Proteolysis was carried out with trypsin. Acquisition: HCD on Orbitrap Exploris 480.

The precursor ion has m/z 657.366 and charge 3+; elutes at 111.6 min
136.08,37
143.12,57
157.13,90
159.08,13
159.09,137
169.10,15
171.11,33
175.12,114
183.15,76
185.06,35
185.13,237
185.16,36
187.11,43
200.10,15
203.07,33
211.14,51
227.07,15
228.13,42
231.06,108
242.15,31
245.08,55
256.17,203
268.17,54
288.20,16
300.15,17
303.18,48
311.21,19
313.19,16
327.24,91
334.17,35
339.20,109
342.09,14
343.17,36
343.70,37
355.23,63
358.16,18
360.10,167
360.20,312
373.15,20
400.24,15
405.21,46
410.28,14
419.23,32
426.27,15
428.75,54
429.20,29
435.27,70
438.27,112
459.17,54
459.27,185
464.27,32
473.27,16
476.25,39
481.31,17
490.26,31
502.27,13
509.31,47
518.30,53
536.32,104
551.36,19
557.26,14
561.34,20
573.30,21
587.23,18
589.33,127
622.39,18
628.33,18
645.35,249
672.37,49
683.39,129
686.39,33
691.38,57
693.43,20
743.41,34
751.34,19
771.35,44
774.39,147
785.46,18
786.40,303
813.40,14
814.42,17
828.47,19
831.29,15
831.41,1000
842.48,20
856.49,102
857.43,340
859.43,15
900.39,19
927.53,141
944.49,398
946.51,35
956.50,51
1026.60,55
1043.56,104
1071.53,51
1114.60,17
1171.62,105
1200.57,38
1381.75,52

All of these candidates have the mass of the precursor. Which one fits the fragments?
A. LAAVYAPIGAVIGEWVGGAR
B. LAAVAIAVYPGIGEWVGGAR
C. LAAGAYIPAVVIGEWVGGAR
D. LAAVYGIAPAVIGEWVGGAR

Option A. How many b and y ions match? 22 for A, 13 for B, 15 for C and 17 for D.

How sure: 0.99
Fragment ions: 175.12 [y1 +R] | 303.18 [y3 +GA] | 360.20 [y4 +G] | 459.27 [y5 +V] | 645.35 [y6 +W] | 774.39 [y7 +E] | 831.41 [y8 +G] | 944.49 [y9 +I] | 1043.56 [y10 +V] | 1114.60 [y11 +A] | 1171.62 [y12 +G] | 1381.75 [y14 +PI] | 691.38 [y14(2+)] | 185.13 [b2 +LA] | 256.17 [b3 +A] | 355.23 [b4 +V] | 518.30 [b5 +Y] | 589.33 [b6 +A] | 686.39 [b7 +P] | 856.49 [b9 +IG] | 927.53 [b10 +A] | 1026.60 [b11 +V] | 343.17 [y4-NH3] | 628.33 [y6-NH3] | 813.40 [y8-H2O] | 157.13 [a2] | 327.24 [a4] | 561.34 [a6] | 143.12 [int(AV-CO)] | 169.10 [int(AP)] | 171.11 [int(AV)] | 183.15 [int(PI-CO)] | 211.14 [int(PI)] | 228.13 [int(GAV)] | 242.15 [int(AAV)] | 268.17 [int(PIG)] | 300.15 [int(IGE)] | 334.17 [int(AVY)] | 339.20 [int(APIG)] | 373.15 [int(GEW)] | 405.21 [int(AAVY)] | 438.27 [int(PIGAV)] | 551.36 [int(PIGAVI)] | 136.08 [Y immonium] | 159.09 [W immonium]